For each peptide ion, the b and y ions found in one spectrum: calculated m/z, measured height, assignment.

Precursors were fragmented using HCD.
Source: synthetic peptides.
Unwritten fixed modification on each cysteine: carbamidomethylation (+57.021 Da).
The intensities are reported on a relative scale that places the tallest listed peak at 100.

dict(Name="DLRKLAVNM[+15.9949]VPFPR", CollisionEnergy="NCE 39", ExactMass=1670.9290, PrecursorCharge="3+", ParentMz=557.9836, ions=[(175.1190, 7.00, "y1"), (229.1183, 2.00, "b2"), (258.6501, 7.00, "y4++"), (272.1717, 13.00, "y2"), (349.2214, 2.00, "b6++"), (398.7556, 4.00, "b7++"), (419.2401, 7.00, "y3"), (455.7771, 2.00, "b8++"), (513.3143, 3.00, "b4"), (516.2929, 100.00, "y4"), (529.2948, 2.00, "b9++"), (615.3613, 12.00, "y5"), (626.3984, 2.00, "b5"), (697.4355, 7.00, "b6"), (762.3967, 2.00, "y6"), (796.5040, 5.00, "b7"), (876.4396, 2.00, "y7"), (910.5469, 3.00, "b8")])

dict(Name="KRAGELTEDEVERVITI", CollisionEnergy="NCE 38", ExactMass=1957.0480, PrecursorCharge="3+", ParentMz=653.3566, ions=[(132.1019, 40.99, "y1"), (233.1496, 58.98, "y2"), (271.6559, 4.00, "b5++"), (285.2033, 8.00, "b2"), (328.1979, 9.00, "b6++"), (378.7218, 14.00, "b7++"), (413.2619, 4.00, "b4"), (443.2431, 6.00, "b8++"), (500.7565, 16.00, "b9++"), (542.3045, 38.99, "b5"), (565.2778, 10.00, "b10++"), (601.4032, 13.00, "y5"), (655.3886, 24.00, "b6"), (730.4457, 30.00, "y6"), (756.4363, 11.00, "b7"), (757.3839, 100.00, "b13++"), (806.9181, 37.01, "b14++"), (829.5142, 25.00, "y7"), (863.4601, 18.01, "b15++"), (885.4789, 12.00, "b8"), (958.5568, 15.00, "y8"), (1000.5058, 23.00, "b9"), (1073.5837, 24.00, "y9"), (1129.5483, 8.00, "b10"), (1202.6263, 11.00, "y10"), (1303.6740, 3.00, "y11"), (1357.6594, 3.00, "b12")])

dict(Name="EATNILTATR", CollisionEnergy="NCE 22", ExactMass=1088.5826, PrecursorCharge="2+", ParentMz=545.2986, ions=[(175.1190, 3.37, "y1"), (201.0870, 7.87, "b2"), (276.1666, 7.87, "y2"), (302.1347, 3.37, "b3"), (347.2037, 17.98, "y3"), (394.7349, 2.25, "y7++"), (416.1776, 5.62, "b4"), (445.2587, 11.24, "y8++"), (448.2514, 50.59, "y4"), (480.7773, 1.12, "y9++"), (529.2617, 16.86, "b5"), (561.3355, 100.00, "y5"), (642.3457, 4.50, "b6"), (674.4196, 17.98, "y6"), (743.3934, 1.12, "b7"), (788.4625, 12.36, "y7"), (889.5101, 15.73, "y8")])

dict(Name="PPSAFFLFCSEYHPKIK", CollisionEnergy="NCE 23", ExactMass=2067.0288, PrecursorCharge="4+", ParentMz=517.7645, ions=[(147.1128, 2.00, "y1"), (260.1969, 1.00, "y2"), (282.1448, 1.00, "b3"), (353.1819, 5.00, "b4"), (387.8622, 5.00, "y9+++"), (393.2371, 2.00, "y6++"), (436.8850, 22.00, "y10+++"), (457.7584, 1.00, "y7++"), (474.5797, 10.00, "y11+++"), (485.3446, 8.00, "y4"), (500.2504, 30.00, "b5"), (501.2744, 22.00, "y8++"), (523.6025, 2.00, "y12+++"), (581.2897, 66.02, "y9++"), (622.4035, 2.00, "y5"), (647.3188, 60.99, "b6"), (654.8239, 100.00, "y10++"), (711.3659, 23.00, "y11++"), (760.4028, 31.01, "b7"), (784.9001, 3.00, "y12++"), (907.4713, 3.00, "b8"), (1001.5414, 3.00, "y8")])

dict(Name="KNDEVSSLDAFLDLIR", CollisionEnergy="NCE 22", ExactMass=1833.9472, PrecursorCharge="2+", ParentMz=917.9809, ions=[(175.1190, 37.50, "y1"), (243.1452, 18.75, "b2"), (358.1721, 31.25, "b3"), (401.2871, 62.50, "y3"), (487.2147, 31.25, "b4"), (516.3140, 31.25, "y4"), (586.2831, 68.75, "b5"), (629.3981, 18.75, "y5"), (673.3151, 18.75, "b6"), (760.3472, 18.75, "b7"), (774.3831, 12.50, "b14++"), (776.4665, 25.00, "y6"), (847.5036, 100.00, "y7"), (853.9334, 56.25, "y15++"), (873.4312, 50.00, "b8"), (962.5306, 56.25, "y8"), (988.4582, 87.50, "b9"), (1059.4952, 18.75, "b10"), (1075.6146, 18.75, "y9"), (1162.6466, 25.00, "y10"), (1206.5637, 18.75, "b11"), (1249.6787, 100.00, "y11"), (1319.6478, 18.75, "b12"), (1348.7471, 31.25, "y12"), (1434.6747, 56.25, "b13"), (1477.7897, 31.25, "y13"), (1592.8167, 31.25, "y14"), (1706.8595, 31.25, "y15")])

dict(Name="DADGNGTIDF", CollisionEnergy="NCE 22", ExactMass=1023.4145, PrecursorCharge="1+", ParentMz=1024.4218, ions=[(281.1132, 6.56, "y2"), (302.0983, 8.20, "b3"), (359.1198, 3.28, "b4"), (394.1973, 8.20, "y3"), (473.1627, 27.88, "b5"), (495.2449, 4.92, "y4"), (530.1841, 24.58, "b6"), (552.2664, 19.68, "y5"), (631.2318, 93.46, "b7"), (666.3093, 11.47, "y6"), (723.3308, 24.58, "y7"), (744.3159, 100.00, "b8"), (838.3577, 19.68, "y8"), (859.3428, 72.12, "b9"), (909.3948, 3.28, "y9")])

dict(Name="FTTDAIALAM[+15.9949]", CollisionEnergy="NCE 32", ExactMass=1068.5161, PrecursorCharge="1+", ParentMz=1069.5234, ions=[(166.0532, 75.98, "y1"), (237.0903, 100.00, "y2"), (249.1234, 20.00, "b2"), (350.1711, 18.99, "b3"), (421.2115, 32.01, "y4"), (465.1980, 40.99, "b4"), (536.2351, 62.99, "b5"), (649.3192, 35.01, "b6"), (720.3597, 45.00, "y7"), (833.4404, 10.00, "b8"), (904.4775, 11.00, "b9")])

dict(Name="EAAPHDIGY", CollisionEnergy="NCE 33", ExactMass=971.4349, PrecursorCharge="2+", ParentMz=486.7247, ions=[(182.0812, 100.00, "y1"), (201.0870, 14.00, "b2"), (239.1026, 48.00, "y2"), (272.1241, 1.00, "b3"), (386.6848, 1.00, "y7++"), (604.2725, 17.00, "y5"), (621.2627, 4.00, "b6"), (701.3253, 11.00, "y6"), (734.3468, 1.00, "b7"), (772.3624, 4.00, "y7"), (791.3682, 2.00, "b8")])

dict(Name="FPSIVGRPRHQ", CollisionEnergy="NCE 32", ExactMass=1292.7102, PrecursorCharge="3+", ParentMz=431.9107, ions=[(147.0764, 14.00, "y1"), (245.1284, 3.00, "b2"), (284.1353, 4.00, "y2"), (347.1988, 1.00, "y5++"), (375.7095, 3.00, "y6++"), (425.2437, 12.00, "y7++"), (481.7858, 17.00, "y8++"), (525.3018, 100.00, "y9++"), (537.2892, 8.00, "y4"), (573.8282, 64.01, "y10++"), (574.3278, 39.99, "b10++"), (750.4118, 1.00, "y6")])

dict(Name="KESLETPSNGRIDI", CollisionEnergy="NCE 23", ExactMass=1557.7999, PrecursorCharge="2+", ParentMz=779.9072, ions=[(587.3035, 39.99, "b5"), (688.3512, 39.99, "b6"), (714.3599, 79.98, "b13++"), (871.4632, 100.00, "y8"), (972.5109, 60.01, "y9"), (1101.5535, 39.99, "y10"), (1301.6696, 20.00, "y12")])

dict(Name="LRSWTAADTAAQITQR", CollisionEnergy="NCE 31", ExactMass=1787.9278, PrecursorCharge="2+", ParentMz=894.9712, ions=[(175.1190, 28.00, "y1"), (270.1924, 14.00, "b2"), (303.1775, 6.00, "y2"), (357.2245, 6.00, "b3"), (404.2252, 9.00, "y3"), (517.3093, 4.00, "y4"), (537.2723, 3.00, "b10++"), (543.3038, 5.00, "b4"), (572.7909, 4.00, "b11++"), (715.3886, 5.00, "b6"), (716.4050, 6.00, "y6"), (786.4257, 3.00, "b7"), (787.4421, 10.00, "y7"), (888.4897, 100.00, "y8"), (901.4526, 93.02, "b8"), (1002.5003, 5.00, "b9"), (1003.5167, 17.00, "y9"), (1073.5375, 6.00, "b10"), (1074.5538, 14.00, "y10"), (1144.5746, 11.00, "b11"), (1145.5909, 23.00, "y11"), (1246.6385, 15.00, "y12"), (1272.6332, 10.00, "b12"), (1385.7172, 9.00, "b13"), (1432.7179, 7.00, "y13"), (1519.7500, 17.00, "y14"), (1614.8235, 6.00, "b15")])

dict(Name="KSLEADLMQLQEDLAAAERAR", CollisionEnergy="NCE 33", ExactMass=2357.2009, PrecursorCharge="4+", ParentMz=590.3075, ions=[(175.1190, 13.00, "y1"), (246.1561, 2.00, "y2"), (329.2183, 2.00, "b3"), (337.1906, 4.00, "y6++"), (372.7092, 8.00, "y7++"), (379.2082, 3.00, "b7++"), (402.2572, 4.00, "y3"), (410.5460, 2.00, "y11+++"), (429.2512, 32.01, "y8++"), (444.7284, 2.00, "b8++"), (448.2406, 2.00, "y12+++"), (458.2609, 4.00, "b4"), (486.7647, 26.00, "y9++"), (508.7577, 3.00, "b9++"), (529.2980, 5.00, "b5"), (551.2860, 60.99, "y10++"), (565.2997, 2.00, "b10++"), (615.3153, 100.00, "y11++"), (644.3250, 26.00, "b6"), (671.8573, 89.01, "y12++"), (673.3740, 5.00, "y6"), (735.8866, 45.00, "y13++"), (744.4111, 2.00, "y7"), (757.4091, 45.00, "b7"), (801.4069, 8.00, "y14++"), (857.4952, 1.00, "y8"), (888.4495, 14.00, "b8"), (1016.5081, 10.00, "b9")])